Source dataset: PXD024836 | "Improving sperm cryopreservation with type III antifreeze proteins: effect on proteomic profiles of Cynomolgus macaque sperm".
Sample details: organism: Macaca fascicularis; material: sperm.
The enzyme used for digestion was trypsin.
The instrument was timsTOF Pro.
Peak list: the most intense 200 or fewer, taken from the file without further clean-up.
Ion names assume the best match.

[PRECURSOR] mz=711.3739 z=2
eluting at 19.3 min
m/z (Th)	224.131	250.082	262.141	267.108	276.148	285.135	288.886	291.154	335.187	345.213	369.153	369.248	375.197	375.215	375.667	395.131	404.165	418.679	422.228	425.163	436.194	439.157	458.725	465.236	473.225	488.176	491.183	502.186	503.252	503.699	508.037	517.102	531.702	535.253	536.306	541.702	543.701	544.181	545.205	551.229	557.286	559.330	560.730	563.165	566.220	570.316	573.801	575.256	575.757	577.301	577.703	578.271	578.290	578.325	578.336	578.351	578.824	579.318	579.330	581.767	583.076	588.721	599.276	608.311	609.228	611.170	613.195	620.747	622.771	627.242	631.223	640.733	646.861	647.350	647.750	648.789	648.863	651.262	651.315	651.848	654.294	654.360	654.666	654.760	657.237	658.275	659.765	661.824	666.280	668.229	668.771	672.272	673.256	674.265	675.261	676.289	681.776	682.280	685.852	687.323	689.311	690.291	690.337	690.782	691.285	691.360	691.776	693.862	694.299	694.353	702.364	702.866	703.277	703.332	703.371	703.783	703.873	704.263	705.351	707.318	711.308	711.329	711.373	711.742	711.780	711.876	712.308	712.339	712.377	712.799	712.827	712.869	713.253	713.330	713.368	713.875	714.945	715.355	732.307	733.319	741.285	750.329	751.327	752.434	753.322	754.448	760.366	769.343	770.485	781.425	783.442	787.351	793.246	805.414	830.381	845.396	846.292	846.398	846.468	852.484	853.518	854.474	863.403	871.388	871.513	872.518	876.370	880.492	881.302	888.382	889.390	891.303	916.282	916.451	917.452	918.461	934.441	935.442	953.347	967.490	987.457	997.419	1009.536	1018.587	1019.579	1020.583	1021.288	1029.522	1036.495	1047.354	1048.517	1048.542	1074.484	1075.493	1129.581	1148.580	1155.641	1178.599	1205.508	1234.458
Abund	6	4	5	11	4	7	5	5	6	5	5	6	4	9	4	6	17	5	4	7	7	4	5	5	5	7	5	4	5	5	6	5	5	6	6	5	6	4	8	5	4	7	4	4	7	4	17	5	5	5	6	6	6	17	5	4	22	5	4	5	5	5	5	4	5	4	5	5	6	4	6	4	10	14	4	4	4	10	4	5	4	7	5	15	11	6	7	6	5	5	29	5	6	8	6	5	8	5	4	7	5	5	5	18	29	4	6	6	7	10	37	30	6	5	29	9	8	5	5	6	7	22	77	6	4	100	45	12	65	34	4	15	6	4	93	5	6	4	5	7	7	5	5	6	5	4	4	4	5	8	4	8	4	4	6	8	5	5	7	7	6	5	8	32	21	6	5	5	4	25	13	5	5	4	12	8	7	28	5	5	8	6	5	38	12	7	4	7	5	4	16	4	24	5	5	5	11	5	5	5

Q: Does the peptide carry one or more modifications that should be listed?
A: Negative.

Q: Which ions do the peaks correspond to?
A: 267.108 is b2, 276.148 is y2, 369.248 is int. AIAL, 375.215 is y3, 375.667 is b6²⁺, 404.165 is b3, 458.725 is b8-H2O²⁺, 551.229 is b4, 559.330 is y5, 573.801 is b10²⁺, 578.325 is y10²⁺, 578.824 is y10²⁺ M+1, 579.330 is y10²⁺ M+2, 646.861 is y11²⁺, 702.364 is parent-H2O²⁺, 702.866 is parent-H2O²⁺ M+1, 703.371 is parent-H2O²⁺ M+2, 703.873 is parent-H2O²⁺ M+3, 711.373 is parent²⁺, 711.876 is parent²⁺ M+1, 712.377 is parent²⁺ M+2, 732.307 is b6-H2O, 750.329 is b6, 845.396 is b7-H2O, 846.398 is b7-H2O M+1, 853.518 is y8-H2O, 854.474 is y8-NH3, 863.403 is b7, 871.513 is y8, 872.518 is y8 M+1, 916.451 is b8-H2O, 934.441 is b8, 1018.587 is y9, 1029.522 is b9-H2O, 1129.581 is b10-NH3, 1155.641 is y10

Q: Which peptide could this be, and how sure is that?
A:
1) EHHFQAIALVEK: secure, 99%

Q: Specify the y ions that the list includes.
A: y2, y3, y5, y8, y9, y10 and y11.

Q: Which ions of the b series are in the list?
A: b2, b3, b4, b6, b7, b8 and b10.

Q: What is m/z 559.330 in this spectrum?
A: Peak m/z 559.330 -> y5: the last 5 residues (ALVEK), charge 1+.

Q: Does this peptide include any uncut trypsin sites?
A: Missed cleavages: none.